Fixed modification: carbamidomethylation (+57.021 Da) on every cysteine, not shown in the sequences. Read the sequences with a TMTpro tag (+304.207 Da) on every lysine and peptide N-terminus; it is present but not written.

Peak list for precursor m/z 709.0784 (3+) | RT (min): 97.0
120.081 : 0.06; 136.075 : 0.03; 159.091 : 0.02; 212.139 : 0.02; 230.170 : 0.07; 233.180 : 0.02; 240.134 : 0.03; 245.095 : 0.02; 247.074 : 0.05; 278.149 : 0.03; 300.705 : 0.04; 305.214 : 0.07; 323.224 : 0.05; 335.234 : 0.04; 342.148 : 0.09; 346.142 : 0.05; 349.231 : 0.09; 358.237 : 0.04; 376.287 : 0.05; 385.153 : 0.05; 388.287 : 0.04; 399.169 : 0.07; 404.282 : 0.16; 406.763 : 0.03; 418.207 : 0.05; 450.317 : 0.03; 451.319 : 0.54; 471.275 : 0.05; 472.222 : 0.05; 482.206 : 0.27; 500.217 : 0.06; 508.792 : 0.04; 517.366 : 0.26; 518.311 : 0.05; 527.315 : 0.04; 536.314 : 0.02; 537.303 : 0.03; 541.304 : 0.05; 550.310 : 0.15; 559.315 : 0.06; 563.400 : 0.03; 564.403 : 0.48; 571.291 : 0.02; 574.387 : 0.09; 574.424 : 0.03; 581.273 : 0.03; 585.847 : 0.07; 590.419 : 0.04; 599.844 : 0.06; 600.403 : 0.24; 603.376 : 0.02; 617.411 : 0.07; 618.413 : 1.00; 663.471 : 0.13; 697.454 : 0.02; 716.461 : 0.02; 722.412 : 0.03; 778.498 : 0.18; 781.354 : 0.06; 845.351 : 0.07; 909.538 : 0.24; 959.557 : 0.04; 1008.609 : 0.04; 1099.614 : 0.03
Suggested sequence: VLTPPM[Oxidation]GTVMDVLK - 0.99
Modified residues: oxidation on M6 | Calculated monoisotopic mass: 2124.2184 Da | Error: -2.3 ppm | Explained intensity: 64% | Bond coverage: 10 of 13 | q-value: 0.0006 | Measured neutral mass: 2124.213 Da | Order not shown by the fragments: P4-M6, G7-T8
Marked peaks:
- 245.095: int PM[Oxidation]
- 247.074: int MD
- 305.214: cleaved tag
- 342.148: int PPM[Oxidation]
- 346.142: int VMD
- 376.287: a1
- 399.169: int PPM[Oxidation]G
- 404.282: b1
- 451.319: y1
- 500.217: int PPM[Oxidation]GT
- 517.366: b2
- 564.403: y2
- 590.419: a3
- 600.403: b3-H2O
- 618.413: b3
- 663.471: y3
- 697.454: b4-H2O
- 778.498: y4
- 909.538: y5
- 959.557: b6
- 1008.609: y6
- 1099.614: b8-H2O

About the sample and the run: Species of origin: Homo sapiens. Digestion of the proteins employed trypsin. Fragmentation: HCD; instrument: Orbitrap Exploris 480.